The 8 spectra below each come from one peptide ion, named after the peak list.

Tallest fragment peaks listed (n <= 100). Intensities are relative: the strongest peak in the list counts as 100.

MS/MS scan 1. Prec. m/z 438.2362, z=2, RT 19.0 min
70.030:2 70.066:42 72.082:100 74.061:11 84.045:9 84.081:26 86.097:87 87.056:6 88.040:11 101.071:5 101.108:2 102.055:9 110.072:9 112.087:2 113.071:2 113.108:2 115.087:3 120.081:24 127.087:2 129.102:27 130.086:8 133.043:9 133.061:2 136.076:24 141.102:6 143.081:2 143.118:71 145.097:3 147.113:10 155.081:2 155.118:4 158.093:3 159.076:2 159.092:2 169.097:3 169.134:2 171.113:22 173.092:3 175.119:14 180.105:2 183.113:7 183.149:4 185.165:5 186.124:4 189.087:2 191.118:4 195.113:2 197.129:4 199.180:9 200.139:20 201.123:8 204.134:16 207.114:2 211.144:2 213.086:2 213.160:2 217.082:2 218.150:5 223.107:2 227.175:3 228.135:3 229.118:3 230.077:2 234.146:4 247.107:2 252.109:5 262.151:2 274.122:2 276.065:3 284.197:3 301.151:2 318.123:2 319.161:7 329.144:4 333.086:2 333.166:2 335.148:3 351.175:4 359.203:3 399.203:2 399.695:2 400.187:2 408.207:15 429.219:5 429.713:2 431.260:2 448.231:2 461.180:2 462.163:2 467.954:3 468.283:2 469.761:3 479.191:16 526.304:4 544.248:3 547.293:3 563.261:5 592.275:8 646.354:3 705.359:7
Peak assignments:
- y1 +K, 147.113
- y2 +G, 204.134
- y3 +D, 319.161
- y4 +C[Carbamidomethyl], 479.191
- y5 +L, 592.275
- y6 +L, 705.359
- b2 +AV, 171.113
- b3 +L, 284.197
- y1-H2O, 129.102
- y1-NH3, 130.086
- y2-H2O, 186.124
- y3-H2O, 301.151
- y4-H2O, 461.180
- y4-NH3, 462.163
- a2, 143.118
- VL-CO internal, 185.165
- LL-CO internal, 199.180
- VL internal, 213.160
- LL internal, 227.175
- LC[Carbamidomethyl] internal, 274.122
- C[Carbamidomethyl]D internal, 276.065
- C[Carbamidomethyl]DG internal, 333.086
- imm V, 72.082
- imm K-NH3, 84.081
- imm L/I, 86.097
- imm D, 88.040
- imm K, 101.108
- imm C(cam), 133.043
Ranked matches: {"AVLLC[Carbamidomethyl]DGK": 0.99}
Modifications: carbamidomethylation on C5
Precursor error: -0.4 ppm
Protein's organism: Homo sapiens

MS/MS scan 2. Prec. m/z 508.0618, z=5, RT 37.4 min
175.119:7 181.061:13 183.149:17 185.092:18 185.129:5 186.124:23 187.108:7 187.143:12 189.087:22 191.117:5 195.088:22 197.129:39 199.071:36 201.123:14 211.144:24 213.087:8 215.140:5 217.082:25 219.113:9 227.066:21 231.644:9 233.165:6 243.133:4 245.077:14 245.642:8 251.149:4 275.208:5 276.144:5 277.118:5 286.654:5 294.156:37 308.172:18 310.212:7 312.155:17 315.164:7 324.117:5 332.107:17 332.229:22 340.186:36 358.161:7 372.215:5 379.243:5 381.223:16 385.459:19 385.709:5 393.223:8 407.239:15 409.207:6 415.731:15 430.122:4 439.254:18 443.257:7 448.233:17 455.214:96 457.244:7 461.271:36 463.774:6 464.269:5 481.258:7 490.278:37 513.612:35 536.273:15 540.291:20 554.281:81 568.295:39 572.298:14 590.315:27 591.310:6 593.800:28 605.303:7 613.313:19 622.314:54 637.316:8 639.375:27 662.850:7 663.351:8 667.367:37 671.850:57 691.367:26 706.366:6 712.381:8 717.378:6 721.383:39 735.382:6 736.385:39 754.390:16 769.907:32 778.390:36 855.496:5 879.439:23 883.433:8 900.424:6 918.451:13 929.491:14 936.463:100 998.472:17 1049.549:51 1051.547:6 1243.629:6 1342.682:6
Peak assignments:
- y2 +KK, 275.208
- y3 +G, 332.229
- y4 +E, 461.271
- y5 +E, 590.315
- y6 +T, 691.367
- y7 +S, 778.390
- y8 +T, 879.439
- y9 +G, 936.463
- y10 +L, 1049.549
- y11^2+ +H, 593.800
- y12 +G, 1243.629
- y12^2+, 622.314
- y13 +V, 1342.682
- y13^2+, 671.850
- y13^3+, 448.233
- y14^2+ +V, 721.383
- y14^3+, 481.258
- y15^2+ +P, 769.907
- y15^3+, 513.612
- b2 +VP, 197.129
- b3 +L, 310.212
- b4 +E, 439.254
- b5 +D, 554.281
- b6 +L, 667.367
- b7 +S, 754.390
- b8 +E, 883.433
- b9 +D, 998.472
- y4-H2O, 443.257
- y5-H2O, 572.298
- y5-H2O^2+, 286.654
- y9-H2O, 918.451
- y12-H2O^2+, 613.313
- y13-H2O^2+, 662.850
- y13-NH3^2+, 663.351
- y14-H2O^2+, 712.381
- b5-H2O, 536.273
- b7-H2O, 736.385
- PL-CO internal, 183.149
- DP-CO internal, 185.092
- GK internal, 186.124
- TS internal, 189.087
- GH internal, 195.088
- SE-H2O internal, 199.071
- LS internal, 201.123
- PL internal, 211.144
- DP internal, 213.087
- LE-CO internal, 215.140
- SE internal, 217.082
- ED-H2O internal, 227.066
- LE internal, 243.133
- ED internal, 245.077
- HL internal, 251.149
- VGH internal, 294.156
- GHL internal, 308.172
- DPV internal, 312.155
- EGK internal, 315.164
- SED internal, 332.107
- PLE internal, 340.186
- LED internal, 358.161
- VVGH internal, 393.223
- VGHL internal, 407.239
- PLED internal, 455.214
- PVVGH internal, 490.278
- PLEDL internal, 568.295
Ranked matches: {"VPLEDLSEDPVVGHLGTSTEEGKK": 0.98}
Modifications: none
Precursor error: +0.9 ppm
Protein's organism: Homo sapiens

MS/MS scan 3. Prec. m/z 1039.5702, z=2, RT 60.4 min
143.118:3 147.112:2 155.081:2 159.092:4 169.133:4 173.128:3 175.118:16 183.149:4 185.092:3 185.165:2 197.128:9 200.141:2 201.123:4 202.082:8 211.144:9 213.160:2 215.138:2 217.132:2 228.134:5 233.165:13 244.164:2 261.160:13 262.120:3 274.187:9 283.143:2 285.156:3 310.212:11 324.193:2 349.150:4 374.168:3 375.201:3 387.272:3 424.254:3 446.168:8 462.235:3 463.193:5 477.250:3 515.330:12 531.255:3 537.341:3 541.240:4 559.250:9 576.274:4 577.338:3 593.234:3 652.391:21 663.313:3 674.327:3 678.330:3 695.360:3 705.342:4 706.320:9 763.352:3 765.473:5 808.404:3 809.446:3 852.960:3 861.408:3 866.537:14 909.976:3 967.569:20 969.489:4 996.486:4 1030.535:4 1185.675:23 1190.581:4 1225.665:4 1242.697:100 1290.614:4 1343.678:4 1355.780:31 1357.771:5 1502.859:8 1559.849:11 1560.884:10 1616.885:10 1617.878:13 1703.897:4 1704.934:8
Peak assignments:
- y1 +R, 175.118
- y2 +V, 274.187
- y3 +I, 387.272
- y4 +Q, 515.330
- y5 +H, 652.391
- y6 +I, 765.473
- y8 +TT, 967.569
- y10 +FA, 1185.675
- y11 +G, 1242.697
- y12 +I, 1355.780
- y13 +F, 1502.859
- y15 +GG, 1616.885
- b2 +FL, 261.160
- b3 +N, 375.201
- b4 +S, 462.235
- b6 +GG, 576.274
- y11-NH3, 1225.665
- b6-NH3, 559.250
- b7-H2O, 705.342
- b7-NH3, 706.320
- a2, 233.165
- IV-CO internal, 185.165
- TI-H2O internal, 197.128
- LN-CO internal, 200.141
- NS internal, 202.082
- IV internal, 213.160
- TI internal, 215.138
- LN internal, 228.134
- GGF internal, 262.120
- SGGF internal, 349.150
- y15 isotope, 1617.878
Ranked matches: {"FLNSGGFIGFATTIHQIVR": 0.90}
Modifications: none
Precursor error: +7.2 ppm
Protein's organism: Homo sapiens

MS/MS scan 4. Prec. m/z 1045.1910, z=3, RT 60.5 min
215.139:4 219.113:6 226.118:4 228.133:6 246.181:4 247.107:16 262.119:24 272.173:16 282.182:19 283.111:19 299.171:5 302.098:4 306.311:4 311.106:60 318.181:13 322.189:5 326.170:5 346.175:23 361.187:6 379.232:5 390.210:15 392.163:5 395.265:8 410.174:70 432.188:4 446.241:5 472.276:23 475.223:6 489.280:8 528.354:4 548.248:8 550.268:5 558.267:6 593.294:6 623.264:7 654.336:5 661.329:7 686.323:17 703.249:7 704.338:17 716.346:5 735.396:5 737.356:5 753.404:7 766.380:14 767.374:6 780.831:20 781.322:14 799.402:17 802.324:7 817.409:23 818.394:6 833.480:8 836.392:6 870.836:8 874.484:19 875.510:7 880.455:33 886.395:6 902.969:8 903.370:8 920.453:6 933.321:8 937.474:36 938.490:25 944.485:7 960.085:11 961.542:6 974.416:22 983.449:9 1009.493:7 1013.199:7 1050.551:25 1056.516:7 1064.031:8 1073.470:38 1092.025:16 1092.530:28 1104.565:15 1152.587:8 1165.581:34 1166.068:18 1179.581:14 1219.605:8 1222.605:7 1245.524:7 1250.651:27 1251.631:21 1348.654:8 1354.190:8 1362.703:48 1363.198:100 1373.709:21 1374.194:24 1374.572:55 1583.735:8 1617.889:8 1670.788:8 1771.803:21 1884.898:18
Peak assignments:
- y4, 390.210
- y5 +V, 489.280
- y10, 1104.565
- y11 +D, 1219.605
- y14 +SNY, 1583.735
- y15 +S, 1670.788
- y16 +T, 1771.803
- y16^2+, 886.395
- y17 +L, 1884.898
- y20^2+ +GQL, 1092.025
- y21^2+ +F, 1165.581
- y25^2+, 1362.703
- b2 +M[Oxidation]Y, 311.106
- b3 +V, 410.174
- y25-NH3^2+, 1354.190
- b2-CH4SO, 247.107
- b3-CH4SO, 346.175
- b3-H2O, 392.163
- a2, 283.111
- PAL internal, 282.182
- GQL internal, 299.171
- IFG internal, 318.181
- PALI internal, 395.265
- IFGQ internal, 446.241
- y20^2+ isotope, 1092.530
- y25^2+ isotope, 1363.198
Ranked matches: {"M[Oxidation]YVPALIFGQLLTSSNYDDDEKKVTGGR": 0.90}
Modifications: oxidation on M1
Precursor error: +2.4 ppm
Protein's organism: Homo sapiens

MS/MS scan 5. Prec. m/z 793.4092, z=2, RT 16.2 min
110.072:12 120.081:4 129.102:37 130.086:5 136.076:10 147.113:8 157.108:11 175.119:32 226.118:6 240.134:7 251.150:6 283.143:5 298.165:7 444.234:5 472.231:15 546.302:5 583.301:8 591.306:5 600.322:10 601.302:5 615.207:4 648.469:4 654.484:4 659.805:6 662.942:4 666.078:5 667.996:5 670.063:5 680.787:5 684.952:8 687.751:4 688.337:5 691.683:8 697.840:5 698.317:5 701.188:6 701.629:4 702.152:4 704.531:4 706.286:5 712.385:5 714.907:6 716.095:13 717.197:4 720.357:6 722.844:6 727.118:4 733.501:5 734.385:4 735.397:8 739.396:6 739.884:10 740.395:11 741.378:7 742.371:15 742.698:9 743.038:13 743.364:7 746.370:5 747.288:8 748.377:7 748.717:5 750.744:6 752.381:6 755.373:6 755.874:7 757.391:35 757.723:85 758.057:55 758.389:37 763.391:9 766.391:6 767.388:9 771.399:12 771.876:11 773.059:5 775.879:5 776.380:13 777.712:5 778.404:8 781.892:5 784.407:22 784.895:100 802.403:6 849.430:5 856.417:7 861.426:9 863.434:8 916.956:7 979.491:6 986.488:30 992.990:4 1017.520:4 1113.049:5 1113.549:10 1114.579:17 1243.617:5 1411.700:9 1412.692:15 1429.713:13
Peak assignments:
- y1 +R, 175.119
- y7, 802.403
- y9 +PS, 986.488
- y10 +K, 1114.579
- y11 +E, 1243.617
- y12 +W, 1429.713
- b3 +RWE, 472.231
- b4 +K, 600.322
- b6 +PS, 784.407
- b10^2+, 591.306
- b12 +TE, 1411.700
- y1-H2O, 157.108
- y5-NH3, 601.302
- y6-NH3, 688.337
- y12-NH3, 1412.692
- b4-NH3, 583.301
- b6-H2O, 766.391
- b6-NH3, 767.388
- b12-NH3^2+, 697.840
- a3, 444.234
- precursor-NH3^2+, 784.895
Ranked matches: {"RWEKPSPSNVTER": 0.99}
Modifications: none
Precursor error: +1.9 ppm
Protein's organism: Homo sapiens

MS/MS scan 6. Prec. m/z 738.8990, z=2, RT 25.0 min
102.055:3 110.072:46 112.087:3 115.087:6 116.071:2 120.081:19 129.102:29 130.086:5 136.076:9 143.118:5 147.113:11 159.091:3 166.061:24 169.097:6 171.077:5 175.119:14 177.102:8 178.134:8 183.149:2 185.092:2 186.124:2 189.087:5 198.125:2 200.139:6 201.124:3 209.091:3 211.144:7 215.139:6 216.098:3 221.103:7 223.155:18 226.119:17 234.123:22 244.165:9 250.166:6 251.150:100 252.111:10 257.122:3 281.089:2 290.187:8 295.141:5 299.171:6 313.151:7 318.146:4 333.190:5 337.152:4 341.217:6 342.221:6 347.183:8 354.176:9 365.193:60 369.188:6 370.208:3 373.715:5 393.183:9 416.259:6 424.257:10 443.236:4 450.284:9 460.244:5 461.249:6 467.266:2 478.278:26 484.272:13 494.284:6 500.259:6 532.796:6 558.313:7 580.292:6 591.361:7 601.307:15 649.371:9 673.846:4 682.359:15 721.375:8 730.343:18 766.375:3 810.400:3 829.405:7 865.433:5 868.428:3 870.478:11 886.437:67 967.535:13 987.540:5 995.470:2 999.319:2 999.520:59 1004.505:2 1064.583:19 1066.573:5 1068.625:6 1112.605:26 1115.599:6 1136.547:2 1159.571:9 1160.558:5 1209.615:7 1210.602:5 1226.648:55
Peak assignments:
- y1 +R, 175.119
- y5, 443.236
- y6 +G, 500.259
- y7 +T, 601.307
- y8 +E, 730.343
- y10 +GV, 886.437
- y11 +L, 999.520
- y12 +I, 1112.605
- y13 +N, 1226.648
- y14^2+ +H, 682.359
- b2 +LH, 251.150
- b3 +N, 365.193
- b4 +I, 478.278
- b5 +L, 591.361
- y4-NH3, 369.188
- y10-H2O, 868.428
- y13-NH3, 1209.615
- y14-NH3^2+, 673.846
- b3-H2O, 347.183
- b4-NH3, 461.249
- a2, 223.155
- a4, 450.284
- TGG internal, 216.098
- HN internal, 252.111
- TGGP internal, 313.151
- NIL internal, 341.217
- imm E, 102.055
- imm H, 110.072
- imm R-NH3, 112.087
Ranked matches: {"LHNILGVETGGPGGR": 0.99}
Modifications: none
Precursor error: -0.7 ppm
Protein's organism: Homo sapiens

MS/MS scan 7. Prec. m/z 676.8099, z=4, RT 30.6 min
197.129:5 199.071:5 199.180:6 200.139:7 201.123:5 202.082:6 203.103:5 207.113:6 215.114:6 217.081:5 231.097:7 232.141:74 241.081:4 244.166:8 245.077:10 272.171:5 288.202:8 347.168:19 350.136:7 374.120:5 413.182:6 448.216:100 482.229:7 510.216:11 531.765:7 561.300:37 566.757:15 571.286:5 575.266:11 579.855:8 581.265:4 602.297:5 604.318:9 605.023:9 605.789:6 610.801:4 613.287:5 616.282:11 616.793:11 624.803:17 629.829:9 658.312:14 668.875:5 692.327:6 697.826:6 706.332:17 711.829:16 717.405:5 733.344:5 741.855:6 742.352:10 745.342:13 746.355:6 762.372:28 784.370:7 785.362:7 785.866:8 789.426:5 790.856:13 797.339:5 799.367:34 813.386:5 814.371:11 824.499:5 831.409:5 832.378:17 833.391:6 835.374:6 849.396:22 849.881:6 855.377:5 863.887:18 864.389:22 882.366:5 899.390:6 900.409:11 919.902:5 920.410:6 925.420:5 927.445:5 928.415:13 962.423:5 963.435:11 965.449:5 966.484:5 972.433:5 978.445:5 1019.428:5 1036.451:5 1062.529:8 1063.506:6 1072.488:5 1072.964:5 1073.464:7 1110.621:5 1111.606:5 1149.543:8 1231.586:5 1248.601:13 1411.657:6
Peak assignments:
- y2 +GR, 232.141
- y3 +D, 347.168
- y4 +T, 448.216
- y5 +I, 561.300
- y7 +SN, 762.372
- y8 +S, 849.396
- y9 +E, 978.445
- b3 +WPE, 413.182
- b6 +NKE, 784.370
- b7 +D, 899.390
- b8 +H, 1036.451
- b9 +L, 1149.543
- b9^2+, 575.266
- b10 +V, 1248.601
- b10^2+, 624.803
- b11 +Y, 1411.657
- b11^2+, 706.332
- b12^2+ +A, 741.855
- b13^2+ +D, 799.367
- b14^2+ +E, 863.887
- b15^2+ +E, 928.415
- y2-NH3, 215.114
- y6-NH3, 658.312
- y7-NH3, 745.342
- y8-NH3, 832.378
- b7-NH3, 882.366
- b8-NH3, 1019.428
- b8-NH3^2+, 510.216
- b9-NH3^2+, 566.757
- b10-NH3, 1231.586
- b10-NH3^2+, 616.282
- b11-NH3^2+, 697.826
- b12-NH3^2+, 733.344
- b13-NH3^2+, 790.856
- b14-NH3^2+, 855.377
- b15-NH3^2+, 919.902
- ES-H2O internal, 199.071
- SN internal, 202.082
- ES internal, 217.081
- ED internal, 245.077
- YAD internal, 350.136
- DEE internal, 374.120
- b12^2+ isotope, 742.352
- b14^2+ isotope, 864.389
- b15-NH3^2+ isotope, 920.410
Ranked matches: {"WPENKEDHLVYADEESSNITDGR": 0.99}
Modifications: none
Precursor error: +2.1 ppm
Protein's organism: Homo sapiens

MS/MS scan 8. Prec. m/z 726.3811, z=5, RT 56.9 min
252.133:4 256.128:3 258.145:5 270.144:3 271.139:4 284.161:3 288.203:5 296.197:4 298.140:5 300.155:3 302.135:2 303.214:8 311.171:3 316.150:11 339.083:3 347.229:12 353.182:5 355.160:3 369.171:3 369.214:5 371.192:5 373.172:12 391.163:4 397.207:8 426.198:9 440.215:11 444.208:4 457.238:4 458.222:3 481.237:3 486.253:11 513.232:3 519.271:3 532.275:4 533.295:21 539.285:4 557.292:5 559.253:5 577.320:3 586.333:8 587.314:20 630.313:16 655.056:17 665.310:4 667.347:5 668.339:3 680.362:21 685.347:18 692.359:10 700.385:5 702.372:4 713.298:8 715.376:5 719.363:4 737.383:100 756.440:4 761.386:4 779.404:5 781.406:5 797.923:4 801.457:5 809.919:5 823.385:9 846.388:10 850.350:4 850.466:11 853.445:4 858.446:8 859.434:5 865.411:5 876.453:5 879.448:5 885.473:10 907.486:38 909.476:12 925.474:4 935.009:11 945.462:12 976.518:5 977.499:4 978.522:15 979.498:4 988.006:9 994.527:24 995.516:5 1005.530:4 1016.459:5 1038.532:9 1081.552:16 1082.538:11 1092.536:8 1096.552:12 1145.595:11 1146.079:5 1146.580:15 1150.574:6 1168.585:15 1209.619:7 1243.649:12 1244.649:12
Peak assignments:
- y3 +SLK, 347.229
- y5 +GE, 533.295
- y6 +F, 680.362
- y7 +G, 737.383
- y8 +I, 850.466
- y9 +G, 907.486
- y10 +S, 994.527
- y11 +S, 1081.552
- y12 +S, 1168.585
- y22^2+, 1145.595
- y24^2+ +PV, 1243.649
- y25^3+ +S, 858.446
- b3 +IDS, 316.150
- b5 +VA, 486.253
- b6 +A, 557.292
- b7 +Q, 685.347
- y5-H2O^2+, 258.145
- y10-H2O, 976.518
- y10-NH3, 977.499
- y11-H2O^2+, 532.275
- y12-H2O, 1150.574
- b3-H2O, 298.140
- b4-H2O, 397.207
- b6-H2O, 539.285
- b7-H2O, 667.347
- PTA-H2O internal, 252.133
- PTA internal, 270.144
- AAQ internal, 271.139
- SPV internal, 284.161
- PVV internal, 296.197
- DSV internal, 302.135
- PAIS internal, 369.214
- PTAT internal, 371.192
- DSVA internal, 373.172
- GFGE internal, 391.163
- PTATS internal, 458.222
Ranked matches: {"IDSVAAQPTATSPVVYTRPAISSFSSSGIGFGESLK": 0.90}
Modifications: none
Precursor error: +6.1 ppm
Protein's organism: Homo sapiens

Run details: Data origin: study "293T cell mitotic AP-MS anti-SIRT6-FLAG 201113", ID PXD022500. The analysed material came from Homo sapiens. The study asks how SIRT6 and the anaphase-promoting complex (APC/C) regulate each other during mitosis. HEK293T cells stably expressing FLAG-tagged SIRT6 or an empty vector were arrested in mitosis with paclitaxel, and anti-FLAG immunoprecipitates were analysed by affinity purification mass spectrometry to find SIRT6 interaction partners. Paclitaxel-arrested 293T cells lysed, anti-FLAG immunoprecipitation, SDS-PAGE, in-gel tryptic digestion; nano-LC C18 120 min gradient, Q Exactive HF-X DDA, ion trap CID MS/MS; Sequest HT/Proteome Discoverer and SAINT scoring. Enzymatic digestion was performed using trypsin. Ion dissociation was performed by HCD.